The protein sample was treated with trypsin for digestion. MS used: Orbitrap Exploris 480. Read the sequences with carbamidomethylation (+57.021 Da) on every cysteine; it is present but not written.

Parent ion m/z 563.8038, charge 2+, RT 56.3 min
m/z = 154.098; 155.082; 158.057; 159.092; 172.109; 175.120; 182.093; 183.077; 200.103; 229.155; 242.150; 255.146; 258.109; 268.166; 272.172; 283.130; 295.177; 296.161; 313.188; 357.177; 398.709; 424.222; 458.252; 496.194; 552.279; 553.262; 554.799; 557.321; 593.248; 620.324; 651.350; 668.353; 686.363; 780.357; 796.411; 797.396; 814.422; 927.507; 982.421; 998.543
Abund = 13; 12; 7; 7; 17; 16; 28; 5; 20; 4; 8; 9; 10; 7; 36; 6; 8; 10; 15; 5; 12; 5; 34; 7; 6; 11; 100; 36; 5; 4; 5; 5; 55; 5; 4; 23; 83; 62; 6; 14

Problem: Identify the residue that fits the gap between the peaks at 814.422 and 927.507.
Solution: With a residue mass of 113.084, leucine or isoleucine (L/I) matches the gap of 113.085.

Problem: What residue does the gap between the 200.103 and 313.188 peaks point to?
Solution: That is a gap of 113.085, so it matches leucine or isoleucine (L/I) (residue mass 113.084).

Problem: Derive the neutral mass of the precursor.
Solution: With 1.00728 as the proton mass, (m/z − 1.00728) × 2 = 1125.593 Da.

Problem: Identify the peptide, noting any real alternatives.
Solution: QAIQEVWPR, 99%

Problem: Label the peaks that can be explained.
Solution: W immonium (159.09) | a2 (172.11) | y1 (175.12) | b2-H2O (182.09) | b2-NH3 (183.08) | b2 (200.10) | int(IQ) (242.15) | y2-NH3 (255.15) | int(QE) (258.11) | y2 (272.17) | b3-H2O (295.18) | b3-NH3 (296.16) | b3 (313.19) | int(QEV) (357.18) | y6-H2O(2+) (398.71) | b4-NH3 (424.22) | y3 (458.25) | b5-H2O (552.28) | b5-NH3 (553.26) | parent-H2O(2+) (554.80) | y4 (557.32) | b6-H2O (651.35) | y5-H2O (668.35) | y5 (686.36) | y6-H2O (796.41) | y6-NH3 (797.40) | y6 (814.42) | y7 (927.51) | y8 (998.54)

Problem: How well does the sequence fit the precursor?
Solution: By calculation the m/z is 563.8038, which means an error of 0.0 ppm.

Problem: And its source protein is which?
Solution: Peptidase M20 dimerisation domain-containing protein (CHLRE_12g508500v5, A8IKB4), residues 434 to 442.

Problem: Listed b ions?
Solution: b2 and b3.